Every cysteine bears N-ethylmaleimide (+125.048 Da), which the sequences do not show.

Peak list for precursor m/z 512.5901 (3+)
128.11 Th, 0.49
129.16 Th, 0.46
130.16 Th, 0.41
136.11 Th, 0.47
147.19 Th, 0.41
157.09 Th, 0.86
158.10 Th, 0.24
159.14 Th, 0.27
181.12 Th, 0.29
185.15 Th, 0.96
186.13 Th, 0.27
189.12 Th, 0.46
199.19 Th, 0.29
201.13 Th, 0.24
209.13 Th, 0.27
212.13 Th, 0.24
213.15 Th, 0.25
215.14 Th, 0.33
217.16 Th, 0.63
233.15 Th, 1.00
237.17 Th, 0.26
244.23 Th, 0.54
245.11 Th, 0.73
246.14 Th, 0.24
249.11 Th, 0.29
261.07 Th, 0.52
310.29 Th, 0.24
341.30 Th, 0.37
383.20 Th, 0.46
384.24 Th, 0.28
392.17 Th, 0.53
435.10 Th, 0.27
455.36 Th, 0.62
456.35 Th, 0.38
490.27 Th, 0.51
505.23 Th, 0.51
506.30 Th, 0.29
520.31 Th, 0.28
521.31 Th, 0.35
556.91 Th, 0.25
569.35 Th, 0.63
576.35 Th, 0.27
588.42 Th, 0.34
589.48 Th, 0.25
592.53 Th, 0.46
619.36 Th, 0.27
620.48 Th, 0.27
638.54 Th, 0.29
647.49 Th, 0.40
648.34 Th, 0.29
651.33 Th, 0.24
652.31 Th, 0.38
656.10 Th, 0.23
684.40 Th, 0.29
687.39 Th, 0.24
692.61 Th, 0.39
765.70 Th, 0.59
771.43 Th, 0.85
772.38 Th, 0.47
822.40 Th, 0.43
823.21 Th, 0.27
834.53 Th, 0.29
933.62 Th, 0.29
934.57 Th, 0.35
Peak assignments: {"147.19": "y1", "233.15": "a2", "244.23": "y2", "383.20": "b6(2+)", "455.36": "y4", "505.23": "b4", "569.35": "y5", "638.54": "y11(2+)", "652.31": "b5", "684.40": "y6", "771.43": "y7", "772.38": "y7 isotope"}
Ranking:
* FLPM[Oxidation]FLSDNPNPK [very high, 99%]
Explained intensity: 25%
Neutral mass: 1534.748 Da
Residues the ladder does not order: F1-L2, P3-M4, P10-N11

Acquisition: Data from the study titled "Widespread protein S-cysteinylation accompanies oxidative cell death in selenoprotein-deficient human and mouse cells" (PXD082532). Organisms in this study: Homo sapiens and Mus musculus. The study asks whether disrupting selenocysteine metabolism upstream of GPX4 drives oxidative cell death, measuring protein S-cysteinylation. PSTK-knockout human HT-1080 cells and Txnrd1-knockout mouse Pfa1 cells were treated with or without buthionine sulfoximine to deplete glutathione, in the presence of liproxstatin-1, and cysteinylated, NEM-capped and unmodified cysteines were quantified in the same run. The sample: extract: in-gel tryptic digest. Digestion: trypsin. How were the spectra acquired? On Orbitrap Fusion Lumos, using HCD. Low-resolution MS/MS; allow 0.5 m/z on fragment masses.